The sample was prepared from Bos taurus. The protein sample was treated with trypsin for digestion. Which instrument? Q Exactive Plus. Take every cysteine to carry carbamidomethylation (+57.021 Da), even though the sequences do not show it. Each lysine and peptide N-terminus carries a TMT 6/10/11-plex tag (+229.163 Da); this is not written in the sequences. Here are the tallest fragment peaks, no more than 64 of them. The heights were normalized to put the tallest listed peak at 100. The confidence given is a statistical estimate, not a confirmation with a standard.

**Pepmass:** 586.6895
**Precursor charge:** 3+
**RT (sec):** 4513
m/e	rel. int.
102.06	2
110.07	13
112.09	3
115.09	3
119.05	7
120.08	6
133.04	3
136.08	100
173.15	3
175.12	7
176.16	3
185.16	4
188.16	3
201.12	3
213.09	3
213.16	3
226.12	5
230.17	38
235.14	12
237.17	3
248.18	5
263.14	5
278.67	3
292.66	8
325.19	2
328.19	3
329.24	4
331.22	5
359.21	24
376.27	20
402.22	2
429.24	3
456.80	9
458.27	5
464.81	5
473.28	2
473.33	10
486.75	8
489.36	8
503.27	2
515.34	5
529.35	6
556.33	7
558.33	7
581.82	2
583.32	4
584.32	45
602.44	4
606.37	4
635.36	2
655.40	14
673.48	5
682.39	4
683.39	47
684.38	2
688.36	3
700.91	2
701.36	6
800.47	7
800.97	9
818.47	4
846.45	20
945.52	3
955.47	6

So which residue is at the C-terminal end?
Lysine [K].

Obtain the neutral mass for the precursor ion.
1757.047 Da = 3 × (m/z − 1.00728).

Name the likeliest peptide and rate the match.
{"ENLDRDIALLK": "99%"}

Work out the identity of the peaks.
102.06 (Imm-E) | 112.09 (Imm-R-NH3) | 230.17 (tag ion) | 331.22 (a1) | 359.21 (b1) | 376.27 (y1) | 429.24 (b5++) | 486.75 (b6++) | 489.36 (y2) | 529.35 (y7++) | 602.44 (y3) | 673.48 (y4) | 701.36 (b4) | 955.47 (b6-NH3)